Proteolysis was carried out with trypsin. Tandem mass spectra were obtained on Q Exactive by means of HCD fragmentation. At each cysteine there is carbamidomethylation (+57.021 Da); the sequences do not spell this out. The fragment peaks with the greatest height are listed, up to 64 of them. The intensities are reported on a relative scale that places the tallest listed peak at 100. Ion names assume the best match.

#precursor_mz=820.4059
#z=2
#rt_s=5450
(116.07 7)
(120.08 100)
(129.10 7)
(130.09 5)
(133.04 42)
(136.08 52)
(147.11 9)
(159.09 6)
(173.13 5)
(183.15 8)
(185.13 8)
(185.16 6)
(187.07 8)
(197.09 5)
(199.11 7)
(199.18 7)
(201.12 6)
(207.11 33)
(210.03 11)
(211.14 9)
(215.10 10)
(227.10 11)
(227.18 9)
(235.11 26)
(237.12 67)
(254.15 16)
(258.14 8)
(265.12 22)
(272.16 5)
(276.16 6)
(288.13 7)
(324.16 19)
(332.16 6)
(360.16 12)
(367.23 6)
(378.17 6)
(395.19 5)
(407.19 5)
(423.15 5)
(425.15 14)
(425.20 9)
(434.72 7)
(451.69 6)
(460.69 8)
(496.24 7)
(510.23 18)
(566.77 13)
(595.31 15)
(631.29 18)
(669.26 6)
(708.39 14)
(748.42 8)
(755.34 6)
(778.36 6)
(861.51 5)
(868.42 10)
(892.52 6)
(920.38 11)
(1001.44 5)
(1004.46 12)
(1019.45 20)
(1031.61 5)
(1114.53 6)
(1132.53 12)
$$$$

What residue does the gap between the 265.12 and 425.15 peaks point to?
gap=160.03; residue=cysteine (C) with carbamidomethylation; residue mass=160.03

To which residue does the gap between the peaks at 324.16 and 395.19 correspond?
Here the gap is 71.03, a match for alanine (A) with its residue mass of 71.04.

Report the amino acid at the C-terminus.
Alanine, symbol A.

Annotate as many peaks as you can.
237.12 [y2 +FA]; 324.16 [y3 +S]; 395.19 [y4 +A]; 892.52 [y9]; 265.12 [b2 +TY]; 425.15 [b3 +C]; 920.38 [b8]; 1019.45 [b9 +V]; 1132.53 [b10 +L]; 1001.44 [b9-H2O]; 1114.53 [b10-H2O]; 185.13 [internal LA]; 199.11 [internal PE-CO]; 199.18 [internal LL-CO]; 207.11 [internal SF-CO]; 227.10 [internal PE]; 227.18 [internal LL]; 235.11 [internal SF]; 254.15 [internal TAV-H2O]; 272.16 [internal TAV]; 425.20 [internal PPET]; 496.24 [internal PPETA]; 595.31 [internal PPETAV]; 120.08 [imm(F)]; 133.04 [imm(C(cam))]; 136.08 [imm(Y)]

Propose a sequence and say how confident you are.
* TYCPPETAVLLASFA (confidence 99%)

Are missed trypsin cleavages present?
None present.

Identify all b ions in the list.
b2, b3, b8, b9 and b10.